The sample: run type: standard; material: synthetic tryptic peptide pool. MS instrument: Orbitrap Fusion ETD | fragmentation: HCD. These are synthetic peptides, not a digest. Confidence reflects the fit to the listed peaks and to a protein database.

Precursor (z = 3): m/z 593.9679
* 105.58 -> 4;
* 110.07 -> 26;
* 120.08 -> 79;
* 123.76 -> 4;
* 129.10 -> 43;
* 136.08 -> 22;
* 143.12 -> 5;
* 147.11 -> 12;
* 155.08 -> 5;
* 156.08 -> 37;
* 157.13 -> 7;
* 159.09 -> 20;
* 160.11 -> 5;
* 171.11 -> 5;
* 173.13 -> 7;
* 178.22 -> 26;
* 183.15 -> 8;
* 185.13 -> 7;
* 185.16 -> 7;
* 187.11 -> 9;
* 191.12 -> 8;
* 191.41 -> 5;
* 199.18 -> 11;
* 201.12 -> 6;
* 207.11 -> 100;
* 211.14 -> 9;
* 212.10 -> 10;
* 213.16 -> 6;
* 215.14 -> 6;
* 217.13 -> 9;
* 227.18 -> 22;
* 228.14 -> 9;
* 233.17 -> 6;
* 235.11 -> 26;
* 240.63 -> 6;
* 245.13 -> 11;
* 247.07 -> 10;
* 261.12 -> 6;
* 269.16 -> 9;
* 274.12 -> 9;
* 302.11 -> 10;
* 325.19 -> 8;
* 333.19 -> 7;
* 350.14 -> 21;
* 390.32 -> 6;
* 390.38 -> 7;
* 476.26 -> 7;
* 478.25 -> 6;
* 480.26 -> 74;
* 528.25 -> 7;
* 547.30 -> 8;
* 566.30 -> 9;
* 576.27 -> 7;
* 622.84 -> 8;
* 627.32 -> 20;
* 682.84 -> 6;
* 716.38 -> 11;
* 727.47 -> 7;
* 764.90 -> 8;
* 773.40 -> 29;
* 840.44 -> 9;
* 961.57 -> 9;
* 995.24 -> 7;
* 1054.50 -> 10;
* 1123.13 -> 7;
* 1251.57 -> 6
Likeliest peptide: SFDWYLKNVFPNLH [0.99]
PTMs: none; Theoretical neutral mass: 1778.8780 Da; Precursor mass error: +2.1 ppm; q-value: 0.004
Explained peaks: 110.07 -> imm. H, 120.08 -> imm. F, 136.08 -> imm. Y, 156.08 -> y1, 159.09 -> imm. W, 207.11 -> a2, 212.10 -> int PN, 217.13 -> int FP-CO, 228.14 -> int NL, 235.11 -> b2, 240.63 -> y4^2, 245.13 -> int FP, 269.16 -> y2, 274.12 -> int DW-CO, 302.11 -> int DW, 325.19 -> int PNL, 350.14 -> b3, 480.26 -> y4, 622.84 -> y10^2, 627.32 -> y5, 773.40 -> y12^2, 840.44 -> y7, 1054.50 -> b8